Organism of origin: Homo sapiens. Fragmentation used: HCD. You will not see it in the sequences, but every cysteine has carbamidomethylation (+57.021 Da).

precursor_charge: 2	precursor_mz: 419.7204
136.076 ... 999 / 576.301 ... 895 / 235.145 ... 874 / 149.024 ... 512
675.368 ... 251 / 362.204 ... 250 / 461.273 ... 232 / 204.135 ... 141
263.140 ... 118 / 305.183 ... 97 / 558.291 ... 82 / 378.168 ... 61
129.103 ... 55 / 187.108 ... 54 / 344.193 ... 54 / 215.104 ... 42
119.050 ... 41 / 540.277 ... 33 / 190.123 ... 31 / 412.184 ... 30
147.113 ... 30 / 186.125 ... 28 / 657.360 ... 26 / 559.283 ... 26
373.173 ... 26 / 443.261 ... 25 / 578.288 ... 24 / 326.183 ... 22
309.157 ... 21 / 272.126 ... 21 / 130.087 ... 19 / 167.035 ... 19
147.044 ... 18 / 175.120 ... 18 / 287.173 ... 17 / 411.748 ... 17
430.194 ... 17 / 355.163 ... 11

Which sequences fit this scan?
YVDVGTGK (prob. 0.99)

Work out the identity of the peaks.
129.103 y1-H2O, 130.087 y1-NH3, 136.076 imm(Y), 147.113 y1, 186.125 y2-H2O, 187.108 y2-NH3, 204.135 y2, 215.104 internal-VD, 235.145 a2, 263.140 b2, 272.126 internal-DVG, 287.173 y3-H2O, 305.183 y3, 344.193 y4-H2O, 362.204 y4, 373.173 internal-DVGT, 378.168 b3, 443.261 y5-H2O, 461.273 y5, 558.291 y6-H2O, 576.301 y6, 657.360 y7-H2O, 675.368 y7